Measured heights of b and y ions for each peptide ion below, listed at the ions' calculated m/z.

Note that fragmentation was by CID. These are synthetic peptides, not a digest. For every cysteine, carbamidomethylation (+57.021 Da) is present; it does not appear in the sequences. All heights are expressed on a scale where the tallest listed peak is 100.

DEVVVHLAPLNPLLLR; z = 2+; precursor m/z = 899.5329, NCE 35
1006.6407 (I=100) (y9)
935.6036 (I=96) (y8)
792.4250 (I=58) (b7)
863.4622 (I=55) (b8)
1119.7249 (I=50) (y10)
1256.7838 (I=44) (y11)
679.3409 (I=28) (b6)
628.8955 (I=26) (y11(2+))
842.0194 (I=22) (y15(2+))
777.4981 (I=14) (y14(2+))
678.4297 (I=14) (y12(2+))
1355.8522 (I=10) (y12)
611.4239 (I=9) (y5)
725.4669 (I=9) (y6)
443.2137 (I=8) (b4)
727.9639 (I=7) (y13(2+))
542.2820 (I=7) (b5)
1187.6418 (I=7) (b11)
514.3712 (I=7) (y4)
344.1452 (I=5) (b3)
1284.6947 (I=4) (b12)
1510.8628 (I=3) (b14)
1623.9469 (I=3) (b15)
1073.5990 (I=3) (b10)
838.5509 (I=2) (y7)
288.2030 (I=2) (y2)
594.3246 (I=1) (b11(2+))
1397.7787 (I=1) (b13)
812.4771 (I=1) (b15(2+))
755.9351 (I=1) (b14(2+))
1454.9205 (I=1) (y13)
401.2871 (I=1) (y3)
699.3930 (I=1) (b13(2+))
642.8510 (I=1) (b12(2+))
960.5149 (I=1) (b9)
468.3055 (I=1) (y8(2+))
560.3661 (I=1) (y10(2+))
1553.9890 (I=1) (y14)
537.3031 (I=1) (b10(2+))
432.2347 (I=1) (b8(2+))

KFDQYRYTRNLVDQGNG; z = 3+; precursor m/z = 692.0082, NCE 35
850.4312 (I=100) (b13(2+))
973.4612 (I=72) (y16(2+))
842.4135 (I=30) (y14(2+))
942.9712 (I=27) (b15(2+))
899.9270 (I=24) (y15(2+))
792.9177 (I=20) (b12(2+))
914.4604 (I=19) (b14(2+))
375.1623 (I=6) (y4)
391.1976 (I=4) (b3)
743.3835 (I=3) (b11(2+))
629.8200 (I=3) (b9(2+))
589.2576 (I=2) (y6)
490.1892 (I=2) (y5)
682.3195 (I=2) (b5)
618.8020 (I=2) (y11(2+))
972.4857 (I=1) (y9)
276.1707 (I=1) (b2)
519.2562 (I=1) (b4)
838.4206 (I=1) (b6)
816.3846 (I=1) (y8)
419.7140 (I=1) (b6(2+))
999.9927 (I=1) (b16(2+))
537.2703 (I=1) (y10(2+))
501.2456 (I=1) (b7(2+))
702.3417 (I=1) (y7)
247.1037 (I=1) (y3)
1001.4839 (I=1) (b7)
1073.5334 (I=1) (y10)
1236.5967 (I=1) (y11)
260.1317 (I=1) (b4(2+))
1102.5316 (I=1) (b8)
196.1024 (I=1) (b3(2+))
1485.7598 (I=1) (b11)
1555.7612 (I=1) (y13)

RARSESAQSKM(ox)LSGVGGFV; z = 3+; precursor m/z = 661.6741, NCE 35
613.3159 (I=100) (y12(2+))
802.9123 (I=38) (b15(2+))
933.4680 (I=25) (b18(2+))
551.2916 (I=22) (b10(2+))
859.9338 (I=21) (b17(2+))
681.3513 (I=16) (b12(2+))
443.7281 (I=15) (b8(2+))
831.4230 (I=14) (b16(2+))
487.2441 (I=12) (b9(2+))
753.3781 (I=12) (b14(2+))
624.8093 (I=7) (b11(2+))
265.1547 (I=6) (y2)
756.8718 (I=6) (y15(2+))
724.8674 (I=4) (b13(2+))
379.1976 (I=4) (y4)
379.6988 (I=4) (b7(2+))
735.4036 (I=4) (y8)
478.2660 (I=4) (y5)
600.3212 (I=3) (b5)
758.3904 (I=2) (b7)
300.6642 (I=2) (b5(2+))
882.4390 (I=2) (y9)
471.2786 (I=2) (b4)
344.1803 (I=2) (b6(2+))
886.4490 (I=1) (b8)
1097.5659 (I=1) (y11)
687.3533 (I=1) (b6)
1010.5339 (I=1) (y10)
384.2466 (I=1) (b3)
322.1761 (I=1) (y3)
878.4384 (I=1) (y17(2+))
1383.6937 (I=1) (y14)
913.9569 (I=1) (y18(2+))
648.8345 (I=1) (y13(2+))
236.1430 (I=1) (b4(2+))
973.4810 (I=1) (b9)
228.1455 (I=1) (b2)
1101.5759 (I=1) (b10)
1512.7363 (I=1) (y15)
1448.7274 (I=1) (b13)
1248.6113 (I=1) (b11)
1225.6245 (I=1) (y12)
1296.6616 (I=1) (y13)
1505.7489 (I=1) (b14)

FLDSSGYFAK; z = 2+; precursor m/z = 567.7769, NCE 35
874.3941 (I=100) (y8)
261.1598 (I=22) (b2)
759.3672 (I=18) (y7)
585.3031 (I=15) (y5)
550.2507 (I=14) (b5)
672.3351 (I=11) (y6)
376.1867 (I=10) (b3)
463.2187 (I=5) (b4)
988.4411 (I=4) (b9)
987.4782 (I=4) (y9)
365.2183 (I=3) (y3)
770.3356 (I=2) (b7)
917.4039 (I=2) (b8)
528.2817 (I=2) (y4)
494.2427 (I=2) (y9(2+))
218.1499 (I=1) (y2)
607.2722 (I=1) (b6)
437.7007 (I=1) (y8(2+))
293.1552 (I=1) (y5(2+))
380.1872 (I=1) (y7(2+))